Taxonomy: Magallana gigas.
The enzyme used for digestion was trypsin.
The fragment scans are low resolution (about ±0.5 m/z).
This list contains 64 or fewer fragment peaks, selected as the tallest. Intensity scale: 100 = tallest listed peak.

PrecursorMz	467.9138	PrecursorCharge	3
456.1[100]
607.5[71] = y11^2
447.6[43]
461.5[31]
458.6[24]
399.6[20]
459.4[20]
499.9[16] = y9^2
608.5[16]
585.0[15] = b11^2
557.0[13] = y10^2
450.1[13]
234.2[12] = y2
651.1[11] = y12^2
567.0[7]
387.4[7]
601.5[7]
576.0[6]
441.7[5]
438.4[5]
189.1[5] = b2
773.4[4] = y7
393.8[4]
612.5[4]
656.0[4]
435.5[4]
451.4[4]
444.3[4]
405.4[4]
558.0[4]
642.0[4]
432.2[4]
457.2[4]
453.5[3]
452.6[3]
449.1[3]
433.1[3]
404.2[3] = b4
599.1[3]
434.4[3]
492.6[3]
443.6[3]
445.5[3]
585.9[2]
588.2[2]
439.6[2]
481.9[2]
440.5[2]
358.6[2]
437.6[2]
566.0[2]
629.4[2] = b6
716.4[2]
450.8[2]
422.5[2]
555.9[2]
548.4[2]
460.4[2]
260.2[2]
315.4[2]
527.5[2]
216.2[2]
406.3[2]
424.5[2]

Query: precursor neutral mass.
It comes to 1400.720 Da, via (m/z − 1.00728) × 3.

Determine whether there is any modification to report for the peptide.
No, there is none to report.

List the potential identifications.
{"TSTNPKPDVIDSK": 0.99}